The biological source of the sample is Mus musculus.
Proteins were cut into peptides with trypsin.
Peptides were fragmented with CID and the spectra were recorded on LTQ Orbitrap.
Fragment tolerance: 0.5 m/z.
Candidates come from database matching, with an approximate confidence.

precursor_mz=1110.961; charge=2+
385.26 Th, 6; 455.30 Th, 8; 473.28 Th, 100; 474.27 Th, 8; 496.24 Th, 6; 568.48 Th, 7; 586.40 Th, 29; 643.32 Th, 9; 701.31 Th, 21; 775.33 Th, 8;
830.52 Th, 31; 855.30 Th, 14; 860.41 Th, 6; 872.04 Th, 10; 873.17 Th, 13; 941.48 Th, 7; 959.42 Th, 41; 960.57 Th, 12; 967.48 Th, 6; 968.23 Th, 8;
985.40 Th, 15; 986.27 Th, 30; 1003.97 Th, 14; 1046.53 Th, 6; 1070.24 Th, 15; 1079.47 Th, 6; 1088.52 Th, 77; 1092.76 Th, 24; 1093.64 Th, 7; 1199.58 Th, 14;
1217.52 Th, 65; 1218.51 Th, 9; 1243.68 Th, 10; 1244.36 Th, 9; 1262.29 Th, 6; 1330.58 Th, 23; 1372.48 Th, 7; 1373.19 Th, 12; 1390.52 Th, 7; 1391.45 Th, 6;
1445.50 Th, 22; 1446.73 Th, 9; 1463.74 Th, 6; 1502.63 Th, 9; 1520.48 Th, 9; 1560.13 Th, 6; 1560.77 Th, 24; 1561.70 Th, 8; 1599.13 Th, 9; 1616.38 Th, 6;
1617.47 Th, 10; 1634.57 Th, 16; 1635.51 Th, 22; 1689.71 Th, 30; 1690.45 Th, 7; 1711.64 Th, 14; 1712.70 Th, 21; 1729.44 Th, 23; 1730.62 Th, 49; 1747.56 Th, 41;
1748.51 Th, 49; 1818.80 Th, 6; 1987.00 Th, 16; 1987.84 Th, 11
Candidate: EGN[Deamidated]TEEDDLEEEEDLPAASK, leaning; else EGNTEEDDLEEEEDLPAASK via the M+1 peak, doubtful
The 1 Da shift has two readings: isotope or deamidation.
Precursor neutral mass: 2219.907 Da
Marked peaks (top candidate): [(385.26, "b4-H2O"), (455.30, "y5-H2O"), (473.28, "y5"), (474.27, "y5 isotope"), (586.40, "y6"), (643.32, "b6-H2O"), (701.31, "y7"), (830.52, "y8"), (873.17, "b8-H2O"), (941.48, "y9-H2O"), (959.42, "y9"), (986.27, "b9-H2O"), (1046.53, "y19++"), (1088.52, "y10"), (1199.58, "y11-H2O"), (1217.52, "y11"), (1218.51, "y11 isotope"), (1244.36, "b11-H2O"), (1262.29, "b11"), (1330.58, "y12"), (1391.45, "b12"), (1445.50, "y13"), (1502.63, "b13-H2O"), (1520.48, "b13"), (1560.77, "y14"), (1561.70, "y14 isotope"), (1617.47, "b14-H2O"), (1635.51, "b14"), (1689.71, "y15"), (1730.62, "b15-H2O"), (1748.51, "b15"), (1818.80, "y16")]